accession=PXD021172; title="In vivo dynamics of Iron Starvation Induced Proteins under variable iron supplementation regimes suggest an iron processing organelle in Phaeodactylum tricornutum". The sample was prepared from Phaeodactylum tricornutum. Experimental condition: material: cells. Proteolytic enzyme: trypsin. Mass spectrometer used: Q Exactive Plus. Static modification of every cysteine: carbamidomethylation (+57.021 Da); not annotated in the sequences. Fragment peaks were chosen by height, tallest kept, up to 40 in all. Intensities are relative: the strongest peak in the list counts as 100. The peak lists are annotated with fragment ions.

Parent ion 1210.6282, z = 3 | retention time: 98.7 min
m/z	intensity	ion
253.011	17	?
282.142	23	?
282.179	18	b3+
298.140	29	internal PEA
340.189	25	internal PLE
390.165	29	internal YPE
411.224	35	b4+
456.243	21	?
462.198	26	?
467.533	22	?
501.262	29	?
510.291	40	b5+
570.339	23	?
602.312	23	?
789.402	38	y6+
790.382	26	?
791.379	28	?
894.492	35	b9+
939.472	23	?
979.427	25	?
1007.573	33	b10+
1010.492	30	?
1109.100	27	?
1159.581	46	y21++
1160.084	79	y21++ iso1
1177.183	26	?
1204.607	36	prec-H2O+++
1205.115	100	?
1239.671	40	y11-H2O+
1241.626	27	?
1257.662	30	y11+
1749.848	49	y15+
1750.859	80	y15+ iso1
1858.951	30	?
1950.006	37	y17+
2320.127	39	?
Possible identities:
* APLEVAEALLAAYPEAASITNNYGNLALHFTAWK (prob. 0.90)
Modifications: none; Elemental formula: C168H253N41O49; Error: +1.7 ppm; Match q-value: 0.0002; Protein: AAA+ ATPase domain-containing protein (PHATRDRAFT_42434, B7FR99); Order taken from the database: A1-L3, A6-L9, A11-Y13, P14-A17, S18-I19, T20-Y23, G24-L28, H29-K34